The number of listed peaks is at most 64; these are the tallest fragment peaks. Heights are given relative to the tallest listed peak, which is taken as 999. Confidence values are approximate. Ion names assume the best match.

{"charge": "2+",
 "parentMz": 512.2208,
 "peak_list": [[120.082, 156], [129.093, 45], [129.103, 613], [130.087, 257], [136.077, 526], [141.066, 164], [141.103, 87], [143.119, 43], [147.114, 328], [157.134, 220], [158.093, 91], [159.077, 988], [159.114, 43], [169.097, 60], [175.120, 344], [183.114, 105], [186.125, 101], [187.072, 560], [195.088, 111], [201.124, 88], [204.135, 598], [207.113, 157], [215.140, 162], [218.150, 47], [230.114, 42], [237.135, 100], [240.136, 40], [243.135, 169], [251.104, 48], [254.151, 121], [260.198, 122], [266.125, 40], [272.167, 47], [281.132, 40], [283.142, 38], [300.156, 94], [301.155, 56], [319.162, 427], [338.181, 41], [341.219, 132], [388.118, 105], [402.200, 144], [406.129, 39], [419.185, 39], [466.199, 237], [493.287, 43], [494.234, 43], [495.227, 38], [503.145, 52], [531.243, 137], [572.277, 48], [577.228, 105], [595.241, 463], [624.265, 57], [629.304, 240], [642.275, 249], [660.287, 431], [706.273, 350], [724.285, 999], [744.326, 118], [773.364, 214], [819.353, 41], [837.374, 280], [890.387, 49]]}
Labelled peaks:
  129.103 y(1)-H2O
  130.087 y(1)-NH3
  147.114 y(1)
  159.077 a(2)
  186.125 y(2)-H2O
  187.072 b(2)
  204.135 y(2)
  215.140 internal-IE-CO
  243.135 internal-IE
  300.156 b(3)
  319.162 y(3)
  388.118 internal-EEM[+15.9949]-H2O
  402.200 y(4)-CH4SO
  406.129 internal-EEM[+15.9949]
  419.185 y(7) 2+
  466.199 y(4)
  531.243 y(5)-CH4SO
  577.228 y(5)-H2O
  595.241 y(5)
  660.287 y(6)-CH4SO
  706.273 y(6)-H2O
  724.285 y(6)
  819.353 y(7)-H2O
  837.374 y(7)
  890.387 y(8)-H2O
Assignment: DAIEEM[+15.9949]N[+0.9840]GK
Conf.: high
Alternative assignments: none
Chemical formula: C40H66N10O19S | Calculated mass: 1022.4226 Da | Bond coverage: 7 of 8 | Measured neutral mass: 1022.427 Da | Order taken from the database: D1-A2

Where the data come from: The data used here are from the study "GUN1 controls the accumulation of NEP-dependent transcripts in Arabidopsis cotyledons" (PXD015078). The origin of the sample is Arabidopsis thaliana. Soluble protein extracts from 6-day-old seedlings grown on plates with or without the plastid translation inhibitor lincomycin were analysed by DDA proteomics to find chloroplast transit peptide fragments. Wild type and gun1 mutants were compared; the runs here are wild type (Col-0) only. Experimental condition: strain: Col-0; genotype: wild type; material: seedlings (cotyledons); treatment: lincomycin; time: 6 days after sowing; extract: soluble protein fraction. The digest was prepared with trypsin. Mass spectrometer used: Q Exactive.